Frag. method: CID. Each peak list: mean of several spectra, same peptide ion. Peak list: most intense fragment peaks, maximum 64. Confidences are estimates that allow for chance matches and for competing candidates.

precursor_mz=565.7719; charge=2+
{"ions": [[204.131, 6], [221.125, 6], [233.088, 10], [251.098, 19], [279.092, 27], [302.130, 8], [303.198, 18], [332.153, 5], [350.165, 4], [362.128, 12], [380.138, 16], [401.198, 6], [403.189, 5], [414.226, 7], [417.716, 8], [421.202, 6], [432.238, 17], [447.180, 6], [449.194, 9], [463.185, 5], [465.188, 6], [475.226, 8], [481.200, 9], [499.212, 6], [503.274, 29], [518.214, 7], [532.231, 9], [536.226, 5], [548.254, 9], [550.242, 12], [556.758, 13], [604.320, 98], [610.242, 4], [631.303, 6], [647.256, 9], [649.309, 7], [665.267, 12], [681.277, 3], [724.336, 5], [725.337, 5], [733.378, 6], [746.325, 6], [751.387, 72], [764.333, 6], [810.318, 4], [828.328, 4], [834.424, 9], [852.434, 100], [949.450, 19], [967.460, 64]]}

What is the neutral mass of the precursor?
It is 1129.529 Da, since (m/z − 1.00728) × 2 gives that value.

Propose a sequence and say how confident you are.
YDTFTAEVGK (prob. 99%)

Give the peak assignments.
mz,ion
204.131,y2
303.198,y3
432.238,y4
503.274,y5
604.320,y6
751.387,y7
852.434,y8
967.460,y9
279.092,b2
380.138,b3
828.328,b7
414.226,y4-H2O
733.378,y7-H2O
834.424,y8-H2O
417.716,y8-H2O(2+)
949.450,y9-H2O
475.226,y9-H2O(2+)
362.128,b3-H2O
610.242,b5-H2O
681.277,b6-H2O
810.318,b7-H2O
251.098,a2
556.758,p-H2O(2+)
302.130,int(TAE)
332.153,int(TFT-H2O)
350.165,int(TFT)
401.198,int(TAEV)
421.202,int(TFTA)
449.194,int(FTAE)
465.188,int(DTFT)

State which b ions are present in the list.
b2, b3 and b7.

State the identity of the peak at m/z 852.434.
The identity of the m/z 852.434 peak is y8: the last 8 residues (TFTAEVGK), charge 1+.